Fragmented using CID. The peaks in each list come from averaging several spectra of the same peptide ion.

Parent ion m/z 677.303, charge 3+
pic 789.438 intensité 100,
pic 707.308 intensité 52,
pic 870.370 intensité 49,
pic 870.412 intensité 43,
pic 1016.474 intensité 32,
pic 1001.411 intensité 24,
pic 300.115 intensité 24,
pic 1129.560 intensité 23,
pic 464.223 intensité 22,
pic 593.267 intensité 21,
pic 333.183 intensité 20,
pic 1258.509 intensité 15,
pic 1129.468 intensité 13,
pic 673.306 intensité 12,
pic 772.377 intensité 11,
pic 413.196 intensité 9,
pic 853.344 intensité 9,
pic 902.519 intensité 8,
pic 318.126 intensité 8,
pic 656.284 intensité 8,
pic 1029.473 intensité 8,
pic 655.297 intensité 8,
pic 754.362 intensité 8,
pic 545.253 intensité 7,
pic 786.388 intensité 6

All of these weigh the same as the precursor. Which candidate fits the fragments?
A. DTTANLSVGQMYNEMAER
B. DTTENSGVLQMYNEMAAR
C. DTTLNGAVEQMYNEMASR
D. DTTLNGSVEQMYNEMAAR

The answer is C, DTTLNGAVEQMYNEMASR.

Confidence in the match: near certain, 99%
Identified fragments: 300.115 -> b3-H2O, 318.126 -> b3, 333.183 -> y3, 413.196 -> b4-H2O, 464.223 -> y4, 545.253 -> b5, 593.267 -> y5, 655.297 -> b7-H2O, 656.284 -> b7-NH3, 673.306 -> b7, 707.308 -> y6, 754.362 -> b8-H2O, 772.377 -> b8, 853.344 -> y7-NH3, 870.370 -> y7, 1001.411 -> y8, 1029.473 -> b10, 1129.468 -> y9, 1258.509 -> y10